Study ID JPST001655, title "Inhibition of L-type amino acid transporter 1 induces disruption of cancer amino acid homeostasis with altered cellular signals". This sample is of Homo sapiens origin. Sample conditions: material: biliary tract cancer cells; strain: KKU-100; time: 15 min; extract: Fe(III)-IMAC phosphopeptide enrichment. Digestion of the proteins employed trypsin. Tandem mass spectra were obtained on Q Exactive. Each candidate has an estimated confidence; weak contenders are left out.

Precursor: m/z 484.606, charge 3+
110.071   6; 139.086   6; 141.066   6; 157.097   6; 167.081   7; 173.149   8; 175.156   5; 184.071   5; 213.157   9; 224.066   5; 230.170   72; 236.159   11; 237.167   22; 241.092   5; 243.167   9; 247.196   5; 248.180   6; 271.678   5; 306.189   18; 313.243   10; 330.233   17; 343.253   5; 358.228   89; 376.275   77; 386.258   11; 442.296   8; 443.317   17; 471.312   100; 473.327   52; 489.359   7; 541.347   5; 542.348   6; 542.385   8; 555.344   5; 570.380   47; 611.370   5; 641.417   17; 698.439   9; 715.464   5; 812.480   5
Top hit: (+229.16)-QLVAGNS(+79.97)PK(+229.16), probability 99%
Bond coverage: 8 of 8
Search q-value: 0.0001
Protein match: Ribosomal RNA processing protein 36 homolog (RRP36, Q96EU6)
Location: 67-75
Organism: Homo sapiens
Measured neutral mass: 1450.796 Da
Annotation: 230.170 -> cleaved tag, 237.167 -> y2++, 271.678 -> y3-H3PO4++, 330.233 -> a1, 358.228 -> b1, 376.275 -> y1, 443.317 -> a2, 471.312 -> b2, 473.327 -> y2, 542.348 -> y3-H3PO4, 542.385 -> a3, 570.380 -> b3, 641.417 -> b4, 698.439 -> b5, 812.480 -> b6